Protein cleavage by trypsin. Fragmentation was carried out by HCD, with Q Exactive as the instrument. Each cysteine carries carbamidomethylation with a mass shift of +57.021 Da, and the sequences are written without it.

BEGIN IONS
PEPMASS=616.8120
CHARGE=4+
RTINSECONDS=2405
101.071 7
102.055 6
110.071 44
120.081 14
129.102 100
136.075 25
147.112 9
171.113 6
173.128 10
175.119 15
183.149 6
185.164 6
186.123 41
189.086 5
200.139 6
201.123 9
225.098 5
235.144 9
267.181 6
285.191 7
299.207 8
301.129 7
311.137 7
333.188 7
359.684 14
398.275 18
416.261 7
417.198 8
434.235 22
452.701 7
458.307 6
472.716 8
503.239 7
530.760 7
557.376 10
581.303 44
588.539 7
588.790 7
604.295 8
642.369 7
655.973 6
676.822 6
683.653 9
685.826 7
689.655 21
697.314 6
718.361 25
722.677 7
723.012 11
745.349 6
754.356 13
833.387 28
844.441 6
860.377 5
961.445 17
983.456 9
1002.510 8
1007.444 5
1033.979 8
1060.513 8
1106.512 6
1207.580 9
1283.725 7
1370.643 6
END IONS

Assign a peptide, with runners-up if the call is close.
IGKVTSEELHYFVQN[+0.9840]HFTSAR, very strong

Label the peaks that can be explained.
101.071 imm. Q
102.055 imm. E
110.071 imm. H
120.081 imm. F
136.075 imm. Y
171.113 b2
173.128 VT-CO internal
175.119 y1
186.123 GK internal
189.086 TS internal
201.123 VT internal
285.191 GKV internal
299.207 b3
301.129 HY internal
311.137 YF internal
333.188 y3
359.684 y6++
398.275 b4
417.198 y7++
434.235 y4
472.716 y8-NH3++
503.239 y12+++
530.760 y9++
581.303 y5
588.539 y20++++
588.790 y20++++ M+1
604.295 y10++
655.973 y16+++
676.822 y11-H2O++
685.826 y11++
689.655 y17+++
718.361 y6
722.677 y18+++
723.012 y18+++ M+1
745.349 y12-H2O++
754.356 y12++
833.387 y7
844.441 b8
961.445 y8
983.456 y16++
1033.979 y17++
1060.513 y9
1207.580 y10
1370.643 y11